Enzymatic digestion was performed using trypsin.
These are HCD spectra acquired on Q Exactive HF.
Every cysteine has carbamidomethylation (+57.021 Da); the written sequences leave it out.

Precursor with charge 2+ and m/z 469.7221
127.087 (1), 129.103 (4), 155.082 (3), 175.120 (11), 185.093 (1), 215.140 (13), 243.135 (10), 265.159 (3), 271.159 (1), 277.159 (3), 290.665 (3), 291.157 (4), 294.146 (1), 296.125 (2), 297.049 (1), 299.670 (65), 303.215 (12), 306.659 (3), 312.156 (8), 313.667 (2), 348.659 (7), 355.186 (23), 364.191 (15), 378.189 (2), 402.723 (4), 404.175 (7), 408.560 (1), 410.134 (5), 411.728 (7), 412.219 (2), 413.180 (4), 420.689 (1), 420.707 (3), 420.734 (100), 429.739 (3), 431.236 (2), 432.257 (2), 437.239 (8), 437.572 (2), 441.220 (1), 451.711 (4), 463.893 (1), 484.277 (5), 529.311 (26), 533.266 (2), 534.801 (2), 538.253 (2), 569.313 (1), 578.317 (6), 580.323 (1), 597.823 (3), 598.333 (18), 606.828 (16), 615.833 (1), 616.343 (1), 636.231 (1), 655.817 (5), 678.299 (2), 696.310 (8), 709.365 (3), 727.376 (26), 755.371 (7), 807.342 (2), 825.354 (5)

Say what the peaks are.
m/z 175.12: y(1) +R
m/z 303.22: y(2) +K
m/z 432.26: y(3) +E
m/z 529.31: y(4) +P
m/z 265.16: y(4)^2
m/z 696.31: y(5) +S(+79.97)
m/z 348.66: y(5)^2
m/z 825.35: y(6) +E
m/z 413.18: y(6)^2
m/z 243.14: b(2) +IE
m/z 410.13: b(3) +S(+79.97)
m/z 636.23: b(5) +PE
m/z 598.33: y(5)-98
m/z 678.30: y(5)-18
m/z 299.67: y(5)-98^2
m/z 727.38: y(6)-98
m/z 807.34: y(6)-18
m/z 364.19: y(6)-98^2
m/z 404.18: y(6)-18^2
m/z 312.16: b(3)-98
m/z 538.25: b(5)-98
m/z 215.14: a(2)
m/z 420.73: precursor-98^2
m/z 297.05: int. ES(+79.97)

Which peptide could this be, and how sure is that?
IES(+79.97)PEKR
Confidence in the match: confident